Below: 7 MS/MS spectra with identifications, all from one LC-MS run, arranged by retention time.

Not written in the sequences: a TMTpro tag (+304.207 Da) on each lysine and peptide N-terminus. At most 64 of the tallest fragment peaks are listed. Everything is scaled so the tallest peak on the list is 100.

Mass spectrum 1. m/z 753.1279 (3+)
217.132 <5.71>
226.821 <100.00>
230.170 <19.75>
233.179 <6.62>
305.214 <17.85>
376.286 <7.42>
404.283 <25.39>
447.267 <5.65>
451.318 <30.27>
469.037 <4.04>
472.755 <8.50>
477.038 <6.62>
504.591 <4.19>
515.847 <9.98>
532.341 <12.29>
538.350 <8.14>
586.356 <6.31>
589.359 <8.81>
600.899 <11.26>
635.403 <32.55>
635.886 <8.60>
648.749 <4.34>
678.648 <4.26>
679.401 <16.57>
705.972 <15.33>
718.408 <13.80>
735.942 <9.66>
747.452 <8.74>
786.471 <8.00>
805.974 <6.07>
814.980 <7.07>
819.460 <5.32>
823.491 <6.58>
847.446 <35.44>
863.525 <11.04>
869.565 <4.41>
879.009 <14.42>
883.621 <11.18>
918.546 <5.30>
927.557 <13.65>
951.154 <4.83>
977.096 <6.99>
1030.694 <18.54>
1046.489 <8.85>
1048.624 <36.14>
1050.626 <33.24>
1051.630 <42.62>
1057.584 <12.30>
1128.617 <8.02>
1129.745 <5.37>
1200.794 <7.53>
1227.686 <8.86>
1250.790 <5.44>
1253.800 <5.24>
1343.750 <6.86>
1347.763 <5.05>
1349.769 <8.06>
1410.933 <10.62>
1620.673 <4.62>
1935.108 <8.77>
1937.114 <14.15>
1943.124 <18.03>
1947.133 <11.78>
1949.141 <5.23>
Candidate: VQGEEPLAVFKK
Probability: 0.99
Competing matches: nothing close
Monoisotopic mass: 2256.3663 Da
Organism: Bdellovibrio bacteriovorus
Fragment annotation:
217.132 <5.71> n/a
226.821 <100.00> n/a
230.170 <19.75> n/a
233.179 <6.62> n/a
305.214 <17.85> tag ion
376.286 <7.42> a1
404.283 <25.39> b1
447.267 <5.65> n/a
451.318 <30.27> y1
469.037 <4.04> n/a
472.755 <8.50> n/a
477.038 <6.62> n/a
504.591 <4.19> n/a
515.847 <9.98> y3^2
532.341 <12.29> b2
538.350 <8.14> n/a
586.356 <6.31> n/a
589.359 <8.81> b3
600.899 <11.26> y5^2
635.403 <32.55> n/a
635.886 <8.60> n/a
648.749 <4.34> n/a
678.648 <4.26> n/a
679.401 <16.57> n/a
705.972 <15.33> y7^2
718.408 <13.80> b4
735.942 <9.66> n/a
747.452 <8.74> prec-NH3^3
786.471 <8.00> n/a
805.974 <6.07> n/a
814.980 <7.07> n/a
819.460 <5.32> n/a
823.491 <6.58> n/a
847.446 <35.44> b5
863.525 <11.04> y10^2
869.565 <4.41> n/a
879.009 <14.42> n/a
883.621 <11.18> y2
918.546 <5.30> y11-H2O^2
927.557 <13.65> y11^2
951.154 <4.83> n/a
977.096 <6.99> n/a
1030.694 <18.54> y3
1046.489 <8.85> n/a
1048.624 <36.14> n/a
1050.626 <33.24> n/a
1051.630 <42.62> n/a
1057.584 <12.30> b7
1128.617 <8.02> b8
1129.745 <5.37> y4
1200.794 <7.53> y5
1227.686 <8.86> b9
1250.790 <5.44> n/a
1253.800 <5.24> n/a
1343.750 <6.86> n/a
1347.763 <5.05> n/a
1349.769 <8.06> n/a
1410.933 <10.62> y7
1620.673 <4.62> n/a
1935.108 <8.77> n/a
1937.114 <14.15> n/a
1943.124 <18.03> n/a
1947.133 <11.78> n/a
1949.141 <5.23> n/a

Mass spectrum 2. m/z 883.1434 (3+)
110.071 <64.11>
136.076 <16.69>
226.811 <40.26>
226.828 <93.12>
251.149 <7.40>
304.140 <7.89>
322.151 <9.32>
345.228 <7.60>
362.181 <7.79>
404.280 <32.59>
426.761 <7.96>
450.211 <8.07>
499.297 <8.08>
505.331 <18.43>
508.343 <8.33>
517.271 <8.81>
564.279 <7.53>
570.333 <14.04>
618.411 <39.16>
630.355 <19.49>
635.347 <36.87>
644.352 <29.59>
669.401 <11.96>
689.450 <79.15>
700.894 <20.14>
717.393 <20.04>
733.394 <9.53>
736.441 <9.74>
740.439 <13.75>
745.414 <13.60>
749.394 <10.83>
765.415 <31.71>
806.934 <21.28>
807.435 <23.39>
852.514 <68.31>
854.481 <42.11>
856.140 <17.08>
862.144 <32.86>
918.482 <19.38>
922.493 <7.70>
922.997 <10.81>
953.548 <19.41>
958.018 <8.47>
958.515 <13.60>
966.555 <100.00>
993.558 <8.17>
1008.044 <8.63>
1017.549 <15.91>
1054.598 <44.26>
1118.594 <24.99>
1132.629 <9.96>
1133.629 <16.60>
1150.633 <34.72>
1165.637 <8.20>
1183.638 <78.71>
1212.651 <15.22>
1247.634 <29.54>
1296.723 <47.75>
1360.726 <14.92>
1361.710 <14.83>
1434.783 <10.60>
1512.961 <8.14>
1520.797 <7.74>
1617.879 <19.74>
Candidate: VTLAYNPSHLETVNAVALGM[Oxidation]AR
Probability: 0.99
Competing matches: nothing close
Monoisotopic mass: 2646.4124 Da
Organism: Bdellovibrio bacteriovorus
Fragment annotation:
110.071 <64.11> imm H
136.076 <16.69> imm Y
226.811 <40.26> n/a
226.828 <93.12> n/a
251.149 <7.40> int(HL)
304.140 <7.89> int(PSH-H2O)
322.151 <9.32> int(PSH)
345.228 <7.60> n/a
362.181 <7.79> n/a
404.280 <32.59> b1
426.761 <7.96> n/a
450.211 <8.07> y4
499.297 <8.08> y5-CH4SO
505.331 <18.43> b2
508.343 <8.33> n/a
517.271 <8.81> n/a
564.279 <7.53> int(PSHLE)
570.333 <14.04> y6-CH4SO
618.411 <39.16> b3
630.355 <19.49> n/a
635.347 <36.87> b9-H2O^2
644.352 <29.59> b9^2
669.401 <11.96> y7-CH4SO
689.450 <79.15> b4
700.894 <20.14> b10^2
717.393 <20.04> y14-CH4SO^2
733.394 <9.53> y7
736.441 <9.74> n/a
740.439 <13.75> y8-CH4SO
745.414 <13.60> n/a
749.394 <10.83> y14^2
765.415 <31.71> b11^2
806.934 <21.28> b12-H2O^2
807.435 <23.39> b12-NH3^2
852.514 <68.31> b5
854.481 <42.11> y9-CH4SO
856.140 <17.08> n/a
862.144 <32.86> n/a
918.482 <19.38> y9
922.493 <7.70> b14^2
922.997 <10.81> b14^2 isotope
953.548 <19.41> y10-CH4SO
958.018 <8.47> b15^2
958.515 <13.60> b15^2 isotope
966.555 <100.00> b6
993.558 <8.17> n/a
1008.044 <8.63> n/a
1017.549 <15.91> y10
1054.598 <44.26> y11-CH4SO
1118.594 <24.99> y11
1132.629 <9.96> b8-H2O
1133.629 <16.60> n/a
1150.633 <34.72> b8
1165.637 <8.20> n/a
1183.638 <78.71> y12-CH4SO
1212.651 <15.22> n/a
1247.634 <29.54> y12
1296.723 <47.75> y13-CH4SO
1360.726 <14.92> y13
1361.710 <14.83> n/a
1434.783 <10.60> n/a
1512.961 <8.14> n/a
1520.797 <7.74> n/a
1617.879 <19.74> n/a

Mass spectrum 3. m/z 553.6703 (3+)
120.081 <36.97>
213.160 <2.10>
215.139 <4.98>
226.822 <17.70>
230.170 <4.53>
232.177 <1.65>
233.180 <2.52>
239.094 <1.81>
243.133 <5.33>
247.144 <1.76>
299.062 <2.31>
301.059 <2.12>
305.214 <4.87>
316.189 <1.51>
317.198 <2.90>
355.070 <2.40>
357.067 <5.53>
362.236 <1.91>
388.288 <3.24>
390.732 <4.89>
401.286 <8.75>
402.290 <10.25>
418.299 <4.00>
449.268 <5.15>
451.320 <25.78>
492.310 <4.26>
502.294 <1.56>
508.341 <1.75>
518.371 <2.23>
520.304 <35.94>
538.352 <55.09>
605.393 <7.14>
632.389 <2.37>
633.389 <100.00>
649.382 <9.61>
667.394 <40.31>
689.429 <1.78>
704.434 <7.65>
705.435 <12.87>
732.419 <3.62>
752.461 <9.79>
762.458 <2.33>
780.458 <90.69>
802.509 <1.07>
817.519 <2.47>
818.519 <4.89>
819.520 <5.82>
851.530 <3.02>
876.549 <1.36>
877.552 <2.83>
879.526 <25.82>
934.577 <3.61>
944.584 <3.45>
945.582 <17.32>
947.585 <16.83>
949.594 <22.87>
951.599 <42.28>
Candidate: GSALFVIESK
Probability: 0.99
Competing matches: nothing close
Monoisotopic mass: 1657.9900 Da
Organism: Bdellovibrio bacteriovorus
Fragment annotation:
120.081 <36.97> imm F
213.160 <2.10> int(VI)
215.139 <4.98> int(IE-CO)
226.822 <17.70> n/a
230.170 <4.53> n/a
232.177 <1.65> n/a
233.180 <2.52> n/a
239.094 <1.81> n/a
243.133 <5.33> int(IE)
247.144 <1.76> int(FV)
299.062 <2.31> n/a
301.059 <2.12> n/a
305.214 <4.87> tag ion
316.189 <1.51> n/a
317.198 <2.90> n/a
355.070 <2.40> n/a
357.067 <5.53> n/a
362.236 <1.91> b1
388.288 <3.24> n/a
390.732 <4.89> n/a
401.286 <8.75> n/a
402.290 <10.25> n/a
418.299 <4.00> n/a
449.268 <5.15> b2
451.320 <25.78> y1
492.310 <4.26> a3
502.294 <1.56> b3-H2O
508.341 <1.75> n/a
518.371 <2.23> n/a
520.304 <35.94> b3
538.352 <55.09> y2
605.393 <7.14> a4
632.389 <2.37> n/a
633.389 <100.00> b4
649.382 <9.61> y9^2
667.394 <40.31> y3
689.429 <1.78> n/a
704.434 <7.65> n/a
705.435 <12.87> n/a
732.419 <3.62> n/a
752.461 <9.79> a5
762.458 <2.33> n/a
780.458 <90.69> b5
802.509 <1.07> n/a
817.519 <2.47> n/a
818.519 <4.89> n/a
819.520 <5.82> n/a
851.530 <3.02> a6
876.549 <1.36> n/a
877.552 <2.83> n/a
879.526 <25.82> b6
934.577 <3.61> n/a
944.584 <3.45> n/a
945.582 <17.32> n/a
947.585 <16.83> n/a
949.594 <22.87> n/a
951.599 <42.28> n/a

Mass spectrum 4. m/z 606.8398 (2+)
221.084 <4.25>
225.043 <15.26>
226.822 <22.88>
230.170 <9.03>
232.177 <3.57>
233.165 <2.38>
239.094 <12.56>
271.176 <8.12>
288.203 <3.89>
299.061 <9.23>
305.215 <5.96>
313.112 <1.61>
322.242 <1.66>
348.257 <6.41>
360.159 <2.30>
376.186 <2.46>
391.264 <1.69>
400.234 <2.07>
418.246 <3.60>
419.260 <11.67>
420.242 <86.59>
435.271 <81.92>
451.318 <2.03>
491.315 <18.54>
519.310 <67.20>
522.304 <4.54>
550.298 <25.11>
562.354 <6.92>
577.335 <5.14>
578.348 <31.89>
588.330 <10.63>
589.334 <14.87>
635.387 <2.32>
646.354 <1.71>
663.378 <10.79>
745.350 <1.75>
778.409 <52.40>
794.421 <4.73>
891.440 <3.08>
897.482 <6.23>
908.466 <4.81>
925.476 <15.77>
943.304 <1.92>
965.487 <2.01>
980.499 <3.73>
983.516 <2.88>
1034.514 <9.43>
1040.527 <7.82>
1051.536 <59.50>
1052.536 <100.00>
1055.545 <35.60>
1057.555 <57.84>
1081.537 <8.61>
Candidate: NMIDFLR
Probability: 0.99
Competing matches: nothing close
Monoisotopic mass: 1211.6657 Da
Organism: Bdellovibrio bacteriovorus
Fragment annotation:
221.084 <4.25> n/a
225.043 <15.26> n/a
226.822 <22.88> n/a
230.170 <9.03> n/a
232.177 <3.57> n/a
233.165 <2.38> n/a
239.094 <12.56> n/a
271.176 <8.12> y2-NH3
288.203 <3.89> y2
299.061 <9.23> n/a
305.215 <5.96> tag ion
313.112 <1.61> n/a
322.242 <1.66> n/a
348.257 <6.41> n/a
360.159 <2.30> int(MID)
376.186 <2.46> int(IDF)
391.264 <1.69> a1
400.234 <2.07> n/a
418.246 <3.60> y3-NH3
419.260 <11.67> b1
420.242 <86.59> n/a
435.271 <81.92> y3
451.318 <2.03> n/a
491.315 <18.54> n/a
519.310 <67.20> n/a
522.304 <4.54> a2
550.298 <25.11> b2
562.354 <6.92> n/a
577.335 <5.14> n/a
578.348 <31.89> n/a
588.330 <10.63> n/a
589.334 <14.87> n/a
635.387 <2.32> a3
646.354 <1.71> b3-NH3
663.378 <10.79> b3
745.350 <1.75> n/a
778.409 <52.40> b4
794.421 <4.73> y6
891.440 <3.08> n/a
897.482 <6.23> a5
908.466 <4.81> n/a
925.476 <15.77> b5
943.304 <1.92> n/a
965.487 <2.01> n/a
980.499 <3.73> n/a
983.516 <2.88> n/a
1034.514 <9.43> n/a
1040.527 <7.82> n/a
1051.536 <59.50> n/a
1052.536 <100.00> n/a
1055.545 <35.60> n/a
1057.555 <57.84> n/a
1081.537 <8.61> n/a

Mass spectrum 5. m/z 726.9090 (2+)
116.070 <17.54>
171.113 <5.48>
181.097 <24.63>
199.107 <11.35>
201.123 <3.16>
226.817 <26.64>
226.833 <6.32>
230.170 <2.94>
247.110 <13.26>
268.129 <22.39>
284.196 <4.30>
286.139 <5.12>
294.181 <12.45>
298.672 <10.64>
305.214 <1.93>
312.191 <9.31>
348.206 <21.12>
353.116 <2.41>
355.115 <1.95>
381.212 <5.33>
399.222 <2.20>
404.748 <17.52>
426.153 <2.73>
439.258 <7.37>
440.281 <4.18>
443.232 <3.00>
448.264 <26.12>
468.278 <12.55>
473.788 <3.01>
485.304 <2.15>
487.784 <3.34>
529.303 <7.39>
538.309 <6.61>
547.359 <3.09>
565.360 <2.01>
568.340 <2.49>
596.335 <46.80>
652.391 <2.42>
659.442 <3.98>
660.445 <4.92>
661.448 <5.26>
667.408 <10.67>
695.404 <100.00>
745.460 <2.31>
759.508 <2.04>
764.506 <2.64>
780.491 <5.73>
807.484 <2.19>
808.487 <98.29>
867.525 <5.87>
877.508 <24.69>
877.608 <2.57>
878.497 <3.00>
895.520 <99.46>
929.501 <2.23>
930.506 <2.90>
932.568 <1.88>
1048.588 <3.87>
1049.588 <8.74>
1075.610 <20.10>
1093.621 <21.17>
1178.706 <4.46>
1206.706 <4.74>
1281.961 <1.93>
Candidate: YQVLSPTLMP
Probability: 0.99
Competing matches: nothing close
Monoisotopic mass: 1451.8019 Da
Organism: Bdellovibrio bacteriovorus
Fragment annotation:
116.070 <17.54> y1
171.113 <5.48> int(PT-CO)
181.097 <24.63> int(PT-H2O)
199.107 <11.35> int(PT)
201.123 <3.16> int(LS)
226.817 <26.64> n/a
226.833 <6.32> n/a
230.170 <2.94> n/a
247.110 <13.26> y2
268.129 <22.39> int(SPT-H2O)
284.196 <4.30> n/a
286.139 <5.12> int(SPT)
294.181 <12.45> int(PTL-H2O)
298.672 <10.64> n/a
305.214 <1.93> tag ion
312.191 <9.31> int(PTL)
348.206 <21.12> n/a
353.116 <2.41> n/a
355.115 <1.95> n/a
381.212 <5.33> n/a
399.222 <2.20> int(LSPT)
404.748 <17.52> n/a
426.153 <2.73> n/a
439.258 <7.37> n/a
440.281 <4.18> a1
443.232 <3.00> y4-H2O
448.264 <26.12> n/a
468.278 <12.55> b1
473.788 <3.01> n/a
485.304 <2.15> n/a
487.784 <3.34> n/a
529.303 <7.39> n/a
538.309 <6.61> n/a
547.359 <3.09> n/a
565.360 <2.01> n/a
568.340 <2.49> a2
596.335 <46.80> b2
652.391 <2.42> n/a
659.442 <3.98> n/a
660.445 <4.92> n/a
661.448 <5.26> n/a
667.408 <10.67> a3
695.404 <100.00> b3
745.460 <2.31> n/a
759.508 <2.04> n/a
764.506 <2.64> n/a
780.491 <5.73> a4
807.484 <2.19> n/a
808.487 <98.29> b4
867.525 <5.87> a5
877.508 <24.69> b5-H2O
877.608 <2.57> n/a
878.497 <3.00> b5-NH3
895.520 <99.46> b5
929.501 <2.23> n/a
930.506 <2.90> n/a
932.568 <1.88> n/a
1048.588 <3.87> n/a
1049.588 <8.74> n/a
1075.610 <20.10> b7-H2O
1093.621 <21.17> b7
1178.706 <4.46> a8
1206.706 <4.74> b8
1281.961 <1.93> n/a

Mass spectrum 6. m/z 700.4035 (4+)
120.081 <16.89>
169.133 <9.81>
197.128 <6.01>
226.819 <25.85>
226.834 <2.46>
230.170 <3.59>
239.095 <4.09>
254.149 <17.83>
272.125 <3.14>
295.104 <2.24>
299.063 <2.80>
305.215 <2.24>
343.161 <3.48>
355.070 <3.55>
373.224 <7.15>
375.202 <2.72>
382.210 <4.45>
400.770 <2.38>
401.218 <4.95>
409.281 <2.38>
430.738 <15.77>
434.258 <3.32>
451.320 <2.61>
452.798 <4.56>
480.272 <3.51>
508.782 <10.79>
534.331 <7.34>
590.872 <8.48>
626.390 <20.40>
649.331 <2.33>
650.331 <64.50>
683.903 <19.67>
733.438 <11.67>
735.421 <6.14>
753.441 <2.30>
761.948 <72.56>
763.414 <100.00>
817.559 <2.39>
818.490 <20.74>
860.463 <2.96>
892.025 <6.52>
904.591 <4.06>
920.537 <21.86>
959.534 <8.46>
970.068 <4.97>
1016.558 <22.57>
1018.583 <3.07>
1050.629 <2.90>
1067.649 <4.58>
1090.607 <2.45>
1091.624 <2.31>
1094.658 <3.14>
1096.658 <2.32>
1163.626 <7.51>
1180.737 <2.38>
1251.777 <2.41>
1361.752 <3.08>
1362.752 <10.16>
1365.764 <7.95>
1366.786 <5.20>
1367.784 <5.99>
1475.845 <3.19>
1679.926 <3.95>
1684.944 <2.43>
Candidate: ETDLPVGFIGVDALYSPIRK
Probability: 0.99
Competing matches: nothing close
Monoisotopic mass: 2797.5875 Da
Organism: Bdellovibrio bacteriovorus
Fragment annotation:
120.081 <16.89> imm F
169.133 <9.81> int(PV-CO)
197.128 <6.01> int(PV)
226.819 <25.85> n/a
226.834 <2.46> n/a
230.170 <3.59> n/a
239.095 <4.09> n/a
254.149 <17.83> int(PVG)
272.125 <3.14> int(GVD)
295.104 <2.24> n/a
299.063 <2.80> n/a
305.215 <2.24> tag ion
343.161 <3.48> int(GVDA)
355.070 <3.55> n/a
373.224 <7.15> n/a
375.202 <2.72> int(GFIG)
382.210 <4.45> n/a
400.770 <2.38> y4-NH3^2
401.218 <4.95> int(PVGF)
409.281 <2.38> y4^2
430.738 <15.77> n/a
434.258 <3.32> b1
451.320 <2.61> y1
452.798 <4.56> y5^2
480.272 <3.51> n/a
508.782 <10.79> n/a
534.331 <7.34> y6^2
590.872 <8.48> y7^2
626.390 <20.40> y8^2
649.331 <2.33> n/a
650.331 <64.50> b3
683.903 <19.67> y9^2
733.438 <11.67> y10^2
735.421 <6.14> a4
753.441 <2.30> y11-NH3^2
761.948 <72.56> y11^2
763.414 <100.00> b4
817.559 <2.39> y4
818.490 <20.74> y12^2
860.463 <2.96> b5
892.025 <6.52> y13^2
904.591 <4.06> y5
920.537 <21.86> y14^2
959.534 <8.46> b6
970.068 <4.97> y15^2
1016.558 <22.57> b7
1018.583 <3.07> n/a
1050.629 <2.90> y6-NH3
1067.649 <4.58> y6
1090.607 <2.45> n/a
1091.624 <2.31> n/a
1094.658 <3.14> n/a
1096.658 <2.32> n/a
1163.626 <7.51> b8
1180.737 <2.38> y7
1251.777 <2.41> y8
1361.752 <3.08> n/a
1362.752 <10.16> n/a
1365.764 <7.95> n/a
1366.786 <5.20> n/a
1367.784 <5.99> n/a
1475.845 <3.19> n/a
1679.926 <3.95> n/a
1684.944 <2.43> n/a

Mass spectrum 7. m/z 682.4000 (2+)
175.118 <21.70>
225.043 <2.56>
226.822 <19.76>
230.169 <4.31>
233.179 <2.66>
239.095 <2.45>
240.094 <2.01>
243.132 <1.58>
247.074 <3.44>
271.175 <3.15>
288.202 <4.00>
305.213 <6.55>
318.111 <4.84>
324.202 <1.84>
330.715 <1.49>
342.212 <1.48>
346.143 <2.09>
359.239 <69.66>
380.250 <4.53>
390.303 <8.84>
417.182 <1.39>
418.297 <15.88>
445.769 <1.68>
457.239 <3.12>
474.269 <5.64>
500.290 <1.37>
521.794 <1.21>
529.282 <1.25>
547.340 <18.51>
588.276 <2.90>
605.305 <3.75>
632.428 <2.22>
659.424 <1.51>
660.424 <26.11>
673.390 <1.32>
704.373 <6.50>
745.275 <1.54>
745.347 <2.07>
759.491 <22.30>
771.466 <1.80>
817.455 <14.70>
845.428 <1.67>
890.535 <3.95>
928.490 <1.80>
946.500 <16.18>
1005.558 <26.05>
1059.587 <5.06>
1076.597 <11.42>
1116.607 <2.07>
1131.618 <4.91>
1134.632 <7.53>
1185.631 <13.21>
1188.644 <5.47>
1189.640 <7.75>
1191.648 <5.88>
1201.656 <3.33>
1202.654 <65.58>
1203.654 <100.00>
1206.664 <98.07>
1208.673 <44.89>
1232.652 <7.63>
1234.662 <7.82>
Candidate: IEIVMDALR
Probability: 0.99
Competing matches: nothing close
Monoisotopic mass: 1362.7866 Da
Organism: Bdellovibrio bacteriovorus
Fragment annotation:
175.118 <21.70> y1
225.043 <2.56> n/a
226.822 <19.76> n/a
230.169 <4.31> n/a
233.179 <2.66> n/a
239.095 <2.45> n/a
240.094 <2.01> n/a
243.132 <1.58> n/a
247.074 <3.44> n/a
271.175 <3.15> y2-NH3
288.202 <4.00> y2
305.213 <6.55> tag ion
318.111 <4.84> int(MDA)
324.202 <1.84> n/a
330.715 <1.49> n/a
342.212 <1.48> y3-NH3
346.143 <2.09> int(VMD)
359.239 <69.66> y3
380.250 <4.53> n/a
390.303 <8.84> a1
417.182 <1.39> int(VMDA)
418.297 <15.88> b1
445.769 <1.68> n/a
457.239 <3.12> y4-NH3
474.269 <5.64> y4
500.290 <1.37> n/a
521.794 <1.21> n/a
529.282 <1.25> n/a
547.340 <18.51> b2
588.276 <2.90> y5-NH3
605.305 <3.75> y5
632.428 <2.22> a3
659.424 <1.51> n/a
660.424 <26.11> b3
673.390 <1.32> prec-H2O^2
704.373 <6.50> y6
745.275 <1.54> n/a
745.347 <2.07> n/a
759.491 <22.30> b4
771.466 <1.80> n/a
817.455 <14.70> y7
845.428 <1.67> n/a
890.535 <3.95> b5
928.490 <1.80> y8-H2O
946.500 <16.18> y8
1005.558 <26.05> b6
1059.587 <5.06> n/a
1076.597 <11.42> b7
1116.607 <2.07> n/a
1131.618 <4.91> n/a
1134.632 <7.53> n/a
1185.631 <13.21> n/a
1188.644 <5.47> n/a
1189.640 <7.75> n/a
1191.648 <5.88> n/a
1201.656 <3.33> n/a
1202.654 <65.58> n/a
1203.654 <100.00> n/a
1206.664 <98.07> n/a
1208.673 <44.89> n/a
1232.652 <7.63> n/a
1234.662 <7.82> n/a

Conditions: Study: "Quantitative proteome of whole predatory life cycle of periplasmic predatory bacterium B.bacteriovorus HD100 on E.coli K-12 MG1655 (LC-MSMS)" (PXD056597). The sample was taken from Bdellovibrio bacteriovorus HD100. The study measures the proteome of the predatory bacterium Bdellovibrio bacteriovorus HD100 across its whole predatory life cycle on Escherichia coli K-12 MG1655 prey, sampling from 15 min to 7 h after mixing, plus attack-phase predator and prey-only controls. Each biological replicate (five in total) was TMTpro 18-plex labelled with a pooled reference, then fractionated at high pH before LC-MS/MS. Recorded for this sample: strain: HD100 and K-12 MG1655; material: cell pellet; genotype: wild type; medium: Ca/HEPES buffer. The digestion used trypsin. Tandem mass spectra were obtained on Orbitrap Fusion Lumos.